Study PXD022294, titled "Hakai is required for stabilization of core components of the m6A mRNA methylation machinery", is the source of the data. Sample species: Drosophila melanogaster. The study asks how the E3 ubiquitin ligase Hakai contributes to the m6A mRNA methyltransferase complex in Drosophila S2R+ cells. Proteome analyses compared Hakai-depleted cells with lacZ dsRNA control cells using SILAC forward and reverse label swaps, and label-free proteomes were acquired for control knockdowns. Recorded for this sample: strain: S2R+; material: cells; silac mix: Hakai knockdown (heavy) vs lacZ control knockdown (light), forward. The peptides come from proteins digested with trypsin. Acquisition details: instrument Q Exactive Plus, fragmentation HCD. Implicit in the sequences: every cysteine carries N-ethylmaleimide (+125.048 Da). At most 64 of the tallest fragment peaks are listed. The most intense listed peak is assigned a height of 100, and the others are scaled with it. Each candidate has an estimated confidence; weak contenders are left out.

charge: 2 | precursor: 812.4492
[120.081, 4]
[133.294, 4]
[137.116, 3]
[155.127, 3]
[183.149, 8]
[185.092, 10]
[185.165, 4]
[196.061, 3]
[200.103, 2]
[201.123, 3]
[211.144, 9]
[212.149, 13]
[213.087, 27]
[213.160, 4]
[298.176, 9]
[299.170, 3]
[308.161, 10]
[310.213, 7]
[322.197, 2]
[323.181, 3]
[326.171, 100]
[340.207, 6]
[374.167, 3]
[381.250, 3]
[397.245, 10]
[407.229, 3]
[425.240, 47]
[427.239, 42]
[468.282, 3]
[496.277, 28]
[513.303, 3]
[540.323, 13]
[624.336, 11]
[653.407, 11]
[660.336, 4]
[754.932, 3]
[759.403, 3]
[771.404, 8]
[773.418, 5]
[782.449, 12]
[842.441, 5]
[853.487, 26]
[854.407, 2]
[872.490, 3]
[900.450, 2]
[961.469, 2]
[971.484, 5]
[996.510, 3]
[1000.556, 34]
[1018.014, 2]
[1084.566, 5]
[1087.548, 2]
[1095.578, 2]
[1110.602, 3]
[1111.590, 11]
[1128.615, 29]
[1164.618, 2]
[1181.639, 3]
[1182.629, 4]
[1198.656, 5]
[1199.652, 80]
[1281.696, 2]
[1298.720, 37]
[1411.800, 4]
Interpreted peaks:
155.127 y1
212.149 y2
340.207 y3
427.239 y4
540.323 y5
653.407 y6
782.449 y7
853.487 y8
1000.556 y9
1128.615 y10
1199.652 y11
1298.720 y12
1411.800 y13
754.932 y14^2+
213.087 b2
326.171 b3
425.240 b4
496.277 b5
624.336 b6
771.404 b7
842.441 b8
971.484 b9
1084.566 b10
137.116 y1-H2O
322.197 y3-H2O
323.181 y3-NH3
1110.602 y10-H2O
1111.590 y10-NH3
1181.639 y11-H2O
1182.629 y11-NH3
1281.696 y12-NH3
308.161 b3-H2O
407.229 b4-H2O
185.092 a2
298.176 a3
397.245 a4
468.282 a5
183.149 int. PI-CO
185.165 int. IV-CO
200.103 int. AQ
201.123 int. IS
211.144 int. PI
213.160 int. IV
299.170 int. VAQ
310.213 int. PIV
381.250 int. PIVA
120.081 F immonium
Candidates: {"DPIVAQFAELISQGK(+8.01)": "secure"}
Modifications: a heavy SILAC label on K15 | Calculated monoisotopic mass: 1622.8759 Da | Error: +4.9 ppm | Backbone bonds with an ion: 14 of 14 | Precursor neutral mass: 1622.884 Da | Order not fixed by the main ion series: none